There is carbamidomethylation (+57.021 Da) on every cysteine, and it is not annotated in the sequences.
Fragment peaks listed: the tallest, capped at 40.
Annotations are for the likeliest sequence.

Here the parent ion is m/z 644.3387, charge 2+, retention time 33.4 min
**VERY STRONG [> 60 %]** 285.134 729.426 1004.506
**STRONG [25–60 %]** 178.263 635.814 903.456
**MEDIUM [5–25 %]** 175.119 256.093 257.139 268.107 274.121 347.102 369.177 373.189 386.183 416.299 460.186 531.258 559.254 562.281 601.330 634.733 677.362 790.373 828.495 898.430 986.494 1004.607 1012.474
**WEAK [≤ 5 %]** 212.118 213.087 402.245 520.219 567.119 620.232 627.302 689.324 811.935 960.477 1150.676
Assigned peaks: 347.102 (b3), 373.189 (int(CLV)), 416.299 (y3), 460.186 (b4), 531.258 (a5), 559.254 (b5), 562.281 (b10-H2O++), 729.426 (y6), 828.495 (y7)
Potential peptides: {"ADCLVPSEIRK": "highly likely"}
Modified residues: only the fixed ones
Calculated mass: 1286.6653 Da
Explained intensity: 32%
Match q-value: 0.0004
Neutral mass: 1286.663 Da
Stretches of unproven order: A1-C3, P6-E8, I9-K11

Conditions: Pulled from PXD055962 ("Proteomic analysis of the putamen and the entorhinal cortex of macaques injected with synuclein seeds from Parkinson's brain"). The sample: organism: Papio (baboon). Proteolysis: trypsin. Instrument and fragmentation method: Orbitrap Fusion Lumos, HCD.